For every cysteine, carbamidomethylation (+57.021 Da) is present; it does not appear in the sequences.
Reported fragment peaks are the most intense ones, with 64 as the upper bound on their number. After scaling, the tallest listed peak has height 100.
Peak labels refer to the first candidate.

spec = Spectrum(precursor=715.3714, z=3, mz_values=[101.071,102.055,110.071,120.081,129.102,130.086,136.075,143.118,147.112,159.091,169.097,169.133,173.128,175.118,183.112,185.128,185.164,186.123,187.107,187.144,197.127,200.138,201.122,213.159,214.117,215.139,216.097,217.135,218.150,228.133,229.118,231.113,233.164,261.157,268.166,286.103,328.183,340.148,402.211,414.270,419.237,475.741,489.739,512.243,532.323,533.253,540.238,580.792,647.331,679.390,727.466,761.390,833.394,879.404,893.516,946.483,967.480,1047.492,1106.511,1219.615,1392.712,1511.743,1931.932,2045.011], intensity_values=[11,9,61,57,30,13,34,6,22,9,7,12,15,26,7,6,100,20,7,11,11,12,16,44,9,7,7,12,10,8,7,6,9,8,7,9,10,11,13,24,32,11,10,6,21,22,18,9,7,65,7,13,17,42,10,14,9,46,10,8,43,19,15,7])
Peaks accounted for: y1 (175.118) | y3 (419.237) | y4 (532.323) | y5 (679.390) | y7 (893.516) | y12 (1392.712) | y17 (1931.932) | y18 (2045.011) | b2 (213.159) | b3 (328.183) | b10 2+ (533.253) | y3-NH3 (402.211) | y13-H2O (1511.743) | b10-H2O (1047.492) | a2 (185.164) | internal-TV-CO (173.128) | internal-TV-H2O (183.112) | internal-TI-CO (187.144) | internal-TI-H2O (197.127) | internal-TV (201.122) | internal-TI (215.139) | internal-LD (229.118) | internal-IF-CO (233.164) | internal-IF (261.157) | E immonium (102.055) | H immonium (110.071) | F immonium (120.081)
Best hit: VLDSTVHPDTGETIFLPFR (99%)
Modified residues: none | Elemental formula: C98H150N24O30 | Theoretical neutral mass: 2143.0950 Da | Precursor mass error: -1.2 ppm | Matched intensity: 59% | Bonds covered: 10 of 18 | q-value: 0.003 | Protein: Sidoreflexin (DASC09_029060, A0AAV5QLY2) | Observed mass: 2143.092 Da | Peptide ends: one end was not made by the enzyme

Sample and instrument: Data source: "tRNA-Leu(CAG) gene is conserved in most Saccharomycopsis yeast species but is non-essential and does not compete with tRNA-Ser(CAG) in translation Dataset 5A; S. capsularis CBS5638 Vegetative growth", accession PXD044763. The sample derives from Saccharomycopsis capsularis. Recorded for this sample: strain: CBS5638; material: cells; time: 3 days (vegetative growth); medium: YPD agar. Digestion enzyme: trypsin. Note that the instrument was Q Exactive. The software merged each recognised isotope cluster into one peak at charge 1.